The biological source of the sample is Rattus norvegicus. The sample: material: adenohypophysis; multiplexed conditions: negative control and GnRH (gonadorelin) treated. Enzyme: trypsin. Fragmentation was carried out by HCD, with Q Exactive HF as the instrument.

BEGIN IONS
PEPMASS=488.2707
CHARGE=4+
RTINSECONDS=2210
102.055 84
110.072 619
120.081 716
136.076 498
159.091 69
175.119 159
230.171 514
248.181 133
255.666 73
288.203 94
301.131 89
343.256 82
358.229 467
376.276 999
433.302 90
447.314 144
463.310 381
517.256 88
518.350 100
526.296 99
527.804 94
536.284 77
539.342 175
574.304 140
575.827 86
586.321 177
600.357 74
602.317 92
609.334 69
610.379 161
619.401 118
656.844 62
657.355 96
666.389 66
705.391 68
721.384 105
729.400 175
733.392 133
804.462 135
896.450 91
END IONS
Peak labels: y1+ at 376.28, y2+ at 463.31, y3+ at 610.38, y5+ at 804.46, y7++ at 527.80, y8++ at 609.33, b1+ at 358.23, b3+ at 586.32, b4+ at 733.39, b5+ at 896.45, b6++ at 517.26, b8++ at 602.32, internal YH at 301.13, immonium H at 110.07, immonium F at 120.08, immonium Y at 136.08, cleaved tag at 230.17
Suggested sequence: (+229.16)-QPMFYHLGHFSK(+229.16) [fairly confident]
Precursor error: +7.6 ppm
Protein's organism: Rattus norvegicus
Measured neutral mass: 1949.054 Da
Residues whose order the peaks leave open: P2-M3
Probable co-eluting peptide: (+229.16)-IEQELTAAK(+229.16) (3+, m/z 487.63): y2+ at 447.31, y3+ at 518.35, b3+ at 600.36, y4+ at 619.40, b4+ at 729.40